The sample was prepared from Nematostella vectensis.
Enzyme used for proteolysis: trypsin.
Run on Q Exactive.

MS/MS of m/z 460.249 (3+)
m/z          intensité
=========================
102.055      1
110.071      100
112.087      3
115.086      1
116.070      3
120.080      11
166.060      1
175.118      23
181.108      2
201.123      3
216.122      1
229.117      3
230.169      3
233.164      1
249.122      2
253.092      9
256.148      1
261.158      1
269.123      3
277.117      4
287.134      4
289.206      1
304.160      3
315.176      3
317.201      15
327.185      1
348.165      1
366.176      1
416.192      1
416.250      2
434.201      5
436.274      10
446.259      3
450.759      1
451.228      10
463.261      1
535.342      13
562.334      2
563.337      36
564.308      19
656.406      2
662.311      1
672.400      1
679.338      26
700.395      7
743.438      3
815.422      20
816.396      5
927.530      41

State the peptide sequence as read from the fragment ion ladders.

The precursor is at m/z 460.249, its charge is 3+, and its neutral mass is 1377.725 Da.

y ladder as read from the C-terminus, with water plus a proton (19.018) as the base:
y1 175.118: +156.100 = R
y2 304.160: +129.042 = E
y3 451.228: +147.068 = F
y4 564.308: +113.080 = L/I
y5 679.338: +115.030 = D
y6 816.396: +137.058 = H
MH+ exceeds the last y ion by 562.34, corresponding to a stretch of undetermined residues

b ions read from the N-terminal end; the starting point is a proton (1.007):
b1 317.201: +316.194 = S with the terminal +229.16
b3 563.337: +246.136 = maybe F + V; order not shown
b4 700.395: +137.058 = H
b5 815.422: +115.027 = D

These singly charged ions give only part of the sequence: (tmt)-S[246.136]HDLFER. I and L are not distinguished.

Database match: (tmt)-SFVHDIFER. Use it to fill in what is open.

- FV: calculated 246.137, observed 246.136
The whole peptide comes to 1377.724 Da, against 1377.725 measured.

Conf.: almost certain, 99%
Explained peaks:
102.06: immonium E
110.07: immonium H
112.09: immonium R-17
120.08: immonium F
175.12: y(1)
201.12: DI-28 internal
229.12: DI internal
230.17: intact tag
233.16: IF-28 internal
249.12: FE-28 internal
253.09: HD internal
261.16: IF internal
277.12: FE internal
287.13: y(2)-17
289.21: a(1)
304.16: y(2)
317.20: b(1)
366.18: HDI internal
434.20: y(3)-17
436.27: a(2)
446.26: b(2)-18
451.23: y(3)
535.34: a(3)
563.34: b(3)
564.31: y(4)
662.31: y(5)-17
672.40: a(4)
679.34: y(5)
700.40: b(4)
815.42: b(5)
816.40: y(6)